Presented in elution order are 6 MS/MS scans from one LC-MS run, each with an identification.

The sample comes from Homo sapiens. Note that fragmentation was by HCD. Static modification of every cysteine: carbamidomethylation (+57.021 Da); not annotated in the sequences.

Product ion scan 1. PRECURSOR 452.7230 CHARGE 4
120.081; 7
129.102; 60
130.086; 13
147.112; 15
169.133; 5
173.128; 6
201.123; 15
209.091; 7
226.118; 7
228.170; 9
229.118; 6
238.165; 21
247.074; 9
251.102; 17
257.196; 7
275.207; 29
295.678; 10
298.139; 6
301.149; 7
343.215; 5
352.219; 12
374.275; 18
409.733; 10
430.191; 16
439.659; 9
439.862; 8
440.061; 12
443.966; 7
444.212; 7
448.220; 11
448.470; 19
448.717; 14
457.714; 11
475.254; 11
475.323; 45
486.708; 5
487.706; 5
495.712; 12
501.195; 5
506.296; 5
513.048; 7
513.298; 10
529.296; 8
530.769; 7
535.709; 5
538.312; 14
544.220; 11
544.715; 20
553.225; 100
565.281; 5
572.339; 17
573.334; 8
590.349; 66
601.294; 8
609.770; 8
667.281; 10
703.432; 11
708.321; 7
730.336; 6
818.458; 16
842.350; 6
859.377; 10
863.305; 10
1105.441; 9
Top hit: NKKDDEEMDIDTVKK
Estimated probability: 99%
Interpreted peaks: y1 +K = 147.112 | y2 +K = 275.207 | y3 +V = 374.275 | y4 +T = 475.323 | y4++ = 238.165 | y5 +D = 590.349 | y5++ = 295.678 | y6 +I = 703.432 | y6++ = 352.219 | y7 +D = 818.458 | y7++ = 409.733 | y8++ +M = 475.254 | y14+++ = 565.281 | b5 = 601.294 | b5++ = 301.149 | b6 +E = 730.336 | b7 +E = 859.377 | b7++ = 430.191 | b8++ +M = 495.712 | b9 +D = 1105.441 | b9++ = 553.225 | b10++ +I = 609.770 | b11++ +D = 667.281 | y1-H2O = 129.102 | y1-NH3 = 130.086 | y2-H2O = 257.196 | y5-H2O = 572.339 | y6-H2O++ = 343.215 | y9-H2O++ = 530.769 | b2-NH3 = 226.118 | b7-NH3 = 842.350 | b8-H2O++ = 486.708 | b9-H2O++ = 544.220 | b9-NH3++ = 544.715 | precursor-H2O++++ = 448.220 | precursor-NH3++++ = 448.470 | internal TV-CO = 173.128 | internal TV = 201.123 | internal VK = 228.170 | internal DI = 229.118 | internal MD = 247.074 | precursor-NH3++++ isotope = 448.717

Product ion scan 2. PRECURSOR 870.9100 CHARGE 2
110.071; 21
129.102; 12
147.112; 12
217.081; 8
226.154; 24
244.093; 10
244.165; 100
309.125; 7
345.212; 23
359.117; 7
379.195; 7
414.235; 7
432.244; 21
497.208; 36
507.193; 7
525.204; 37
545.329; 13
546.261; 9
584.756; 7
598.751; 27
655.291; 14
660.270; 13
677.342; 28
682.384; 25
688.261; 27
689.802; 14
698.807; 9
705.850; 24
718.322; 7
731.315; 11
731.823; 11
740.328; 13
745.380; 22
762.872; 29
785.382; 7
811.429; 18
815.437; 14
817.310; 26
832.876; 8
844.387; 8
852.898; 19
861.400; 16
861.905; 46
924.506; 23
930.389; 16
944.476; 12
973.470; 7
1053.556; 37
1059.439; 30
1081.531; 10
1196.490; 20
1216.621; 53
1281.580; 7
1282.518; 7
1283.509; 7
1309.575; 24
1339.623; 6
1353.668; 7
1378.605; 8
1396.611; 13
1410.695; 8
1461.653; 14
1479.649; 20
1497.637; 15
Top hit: SENGHYELEHLSTPK
Estimated probability: 99%
Interpreted peaks: y1 +K = 147.112 | y2 +P = 244.165 | y3 +T = 345.212 | y4 +S = 432.244 | y5 +L = 545.329 | y6 +H = 682.384 | y7 +E = 811.429 | y8 +L = 924.506 | y9 +E = 1053.556 | y10 +Y = 1216.621 | y11 +H = 1353.668 | y11++ = 677.342 | y12 +G = 1410.695 | y12++ = 705.850 | y13++ +N = 762.872 | b2 +SE = 217.081 | b5 +NGH = 525.204 | b6 +Y = 688.261 | b7 +E = 817.310 | b8 +L = 930.389 | b9 +E = 1059.439 | b10 +H = 1196.490 | b10++ = 598.751 | b11 +L = 1309.575 | b11++ = 655.291 | b12 +S = 1396.611 | b12++ = 698.807 | b13 +T = 1497.637 | y1-H2O = 129.102 | y2-H2O = 226.154 | y4-H2O = 414.235 | b5-H2O = 507.193 | b12-H2O = 1378.605 | b12-H2O++ = 689.802 | b13-H2O = 1479.649 | b13-H2O++ = 740.328 | a5 = 497.208 | a6 = 660.270 | a11 = 1281.580 | precursor-H2O++ = 861.905 | internal EN = 244.093 | imm H = 110.071

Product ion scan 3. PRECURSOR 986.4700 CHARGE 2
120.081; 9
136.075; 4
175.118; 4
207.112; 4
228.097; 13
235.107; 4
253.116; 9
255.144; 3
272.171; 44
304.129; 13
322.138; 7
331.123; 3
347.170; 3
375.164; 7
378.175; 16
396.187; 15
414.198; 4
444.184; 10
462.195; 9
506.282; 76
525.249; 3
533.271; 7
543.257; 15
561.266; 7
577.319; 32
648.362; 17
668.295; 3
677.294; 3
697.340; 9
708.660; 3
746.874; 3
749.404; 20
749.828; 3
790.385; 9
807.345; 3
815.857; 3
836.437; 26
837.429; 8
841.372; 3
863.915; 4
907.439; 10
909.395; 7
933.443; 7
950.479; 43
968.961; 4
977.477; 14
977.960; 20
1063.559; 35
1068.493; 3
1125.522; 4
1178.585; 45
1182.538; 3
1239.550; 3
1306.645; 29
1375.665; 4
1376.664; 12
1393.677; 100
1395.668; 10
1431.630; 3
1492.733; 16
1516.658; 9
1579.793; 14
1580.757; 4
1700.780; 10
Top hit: ASSFSVSQDLNSTAAPHPR
Estimated probability: 90%
Interpreted peaks: y1 +R = 175.118 | y2 +P = 272.171 | y4 +PH = 506.282 | y5 +A = 577.319 | y6 +A = 648.362 | y7 +T = 749.404 | y8 +S = 836.437 | y9 +N = 950.479 | y10 +L = 1063.559 | y11 +D = 1178.585 | y12 +Q = 1306.645 | y13 +S = 1393.677 | y13++ = 697.340 | y14 +V = 1492.733 | y14++ = 746.874 | y15 +S = 1579.793 | y15++ = 790.385 | y16++ +F = 863.915 | y17++ +S = 907.439 | b9 = 909.395 | b17 = 1700.780 | y2-NH3 = 255.144 | y9-NH3 = 933.443 | y13-H2O = 1375.665 | y13-NH3 = 1376.664 | b3-H2O = 228.097 | b4-H2O = 375.164 | b5-H2O = 462.195 | b6-H2O = 561.266 | precursor-H2O++ = 977.477 | precursor-NH3++ = 977.960 | internal SF-CO = 207.112 | internal SF = 235.107 | internal SSF-H2O = 304.129 | internal SSF = 322.138 | internal SQD = 331.123 | imm F = 120.081

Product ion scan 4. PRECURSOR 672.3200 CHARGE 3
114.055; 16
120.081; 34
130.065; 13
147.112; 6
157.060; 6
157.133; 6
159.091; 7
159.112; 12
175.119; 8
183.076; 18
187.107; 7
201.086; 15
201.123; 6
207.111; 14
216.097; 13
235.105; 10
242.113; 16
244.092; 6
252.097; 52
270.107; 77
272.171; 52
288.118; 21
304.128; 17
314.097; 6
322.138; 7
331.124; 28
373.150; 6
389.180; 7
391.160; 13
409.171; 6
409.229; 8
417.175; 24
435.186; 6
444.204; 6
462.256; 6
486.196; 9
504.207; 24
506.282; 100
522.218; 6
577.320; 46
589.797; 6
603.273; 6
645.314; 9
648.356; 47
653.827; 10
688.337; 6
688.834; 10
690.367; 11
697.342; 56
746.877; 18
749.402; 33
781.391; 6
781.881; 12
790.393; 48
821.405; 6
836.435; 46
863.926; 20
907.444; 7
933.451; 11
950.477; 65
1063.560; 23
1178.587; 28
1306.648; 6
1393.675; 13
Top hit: [Carbamyl]-ASSFSVSQDLNSTAAPHPR
Estimated probability: 99%
Interpreted peaks: y1 +R = 175.119 | y2 +P = 272.171 | y3 +H = 409.229 | y4 +P = 506.282 | y5 +A = 577.320 | y6 +A = 648.356 | y7 +T = 749.402 | y8 +S = 836.435 | y9 +N = 950.477 | y10 +L = 1063.560 | y11 +D = 1178.587 | y11++ = 589.797 | y12 +Q = 1306.648 | y12++ = 653.827 | y13 +S = 1393.675 | y13++ = 697.342 | y14++ +V = 746.877 | y15++ +S = 790.393 | y16++ +F = 863.926 | y17++ +S = 907.444 | y9-NH3 = 933.451 | y12-NH3++ = 645.314 | y13-H2O++ = 688.337 | y13-NH3++ = 688.834 | y15-H2O++ = 781.391 | y15-NH3++ = 781.881 | internal SV-CO = 159.112 | internal SV = 187.107 | internal SF-CO = 207.111 | internal SQ = 216.097 | internal SF = 235.105 | internal QD = 244.092 | internal SSF-H2O = 304.128 | internal SSF = 322.138 | internal SQD = 331.124 | internal SSFS = 409.171 | internal SQDL = 444.204 | imm F = 120.081

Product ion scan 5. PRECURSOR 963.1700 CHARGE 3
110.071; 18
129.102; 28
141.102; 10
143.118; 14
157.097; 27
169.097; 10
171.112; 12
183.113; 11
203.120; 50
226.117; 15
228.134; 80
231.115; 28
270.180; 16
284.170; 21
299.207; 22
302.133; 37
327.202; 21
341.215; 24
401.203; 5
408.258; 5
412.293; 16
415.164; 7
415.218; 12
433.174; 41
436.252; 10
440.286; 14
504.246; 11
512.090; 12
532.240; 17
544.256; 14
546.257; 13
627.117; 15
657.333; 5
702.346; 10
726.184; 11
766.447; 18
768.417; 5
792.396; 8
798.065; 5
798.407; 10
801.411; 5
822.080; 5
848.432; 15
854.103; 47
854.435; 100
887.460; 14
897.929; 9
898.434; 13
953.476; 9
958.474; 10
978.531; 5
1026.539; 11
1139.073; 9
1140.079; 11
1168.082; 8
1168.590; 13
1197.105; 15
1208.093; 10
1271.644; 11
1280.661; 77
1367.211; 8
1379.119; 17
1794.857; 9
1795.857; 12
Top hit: GVAVPAGPLTTKPDYAGHQLQQIMEHK selected as M+1
Estimated probability: 90%
Interpreted peaks: y2 +HK = 284.170 | y4 +ME = 544.256 | y5 +I = 657.333 | y8 +LQQ = 1026.539 | y15 = 1794.857 | y15++ = 897.929 | y20++ = 1168.082 | y23++ +PAG = 1280.661 | b2 +GV = 157.097 | b3 +A = 228.134 | b4 +V = 327.202 | y16-NH3++ = 953.476 | y23-H2O++ = 1271.644 | b20-H2O++ = 978.531 | a2 = 129.102 | a4 = 299.207 | internal PAG = 226.117 | internal VAV = 270.180 | internal PAGPL = 436.252 | internal KPDY = 504.246 | imm H = 110.071 | y15++ isotope = 898.434 | y20++ isotope = 1168.590 | y15 isotope = 1795.857

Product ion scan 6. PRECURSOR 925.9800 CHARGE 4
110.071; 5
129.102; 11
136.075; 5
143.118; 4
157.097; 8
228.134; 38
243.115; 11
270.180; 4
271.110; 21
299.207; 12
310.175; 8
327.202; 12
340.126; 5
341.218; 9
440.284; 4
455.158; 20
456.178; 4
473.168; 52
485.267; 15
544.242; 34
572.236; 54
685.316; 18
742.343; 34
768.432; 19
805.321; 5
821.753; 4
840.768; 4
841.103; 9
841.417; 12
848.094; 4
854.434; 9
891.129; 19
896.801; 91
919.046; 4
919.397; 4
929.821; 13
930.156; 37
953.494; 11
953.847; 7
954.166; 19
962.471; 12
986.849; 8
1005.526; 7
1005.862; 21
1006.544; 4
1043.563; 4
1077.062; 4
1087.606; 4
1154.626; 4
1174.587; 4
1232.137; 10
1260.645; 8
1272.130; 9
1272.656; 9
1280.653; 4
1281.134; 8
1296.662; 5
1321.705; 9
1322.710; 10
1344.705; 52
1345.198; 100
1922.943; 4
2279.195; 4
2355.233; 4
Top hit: [Acetyl]-MVSDVLGVAVPAGPLTTKPDYAGHQLQQIMEHKK
Estimated probability: 90%
Interpreted peaks: y9 = 1154.626 | y16 = 1922.943 | y21++ = 1232.137 | y21+++ = 821.753 | y22++ +G = 1260.645 | y22+++ = 840.768 | y24++ +PA = 1344.705 | y24+++ = 896.801 | y25+++ +V = 929.821 | y26+++ +A = 953.494 | y28+++ +GV = 1005.526 | b27+++ = 930.156 | y1-H2O = 129.102 | internal GVA = 228.134 | internal VLG = 270.180 | internal TKP = 327.202 | internal LGVA = 341.218 | imm H = 110.071 | imm Y = 136.075 | y22+++ isotope = 841.103 | y28+++ isotope = 1005.862 | y24++ isotope = 1345.198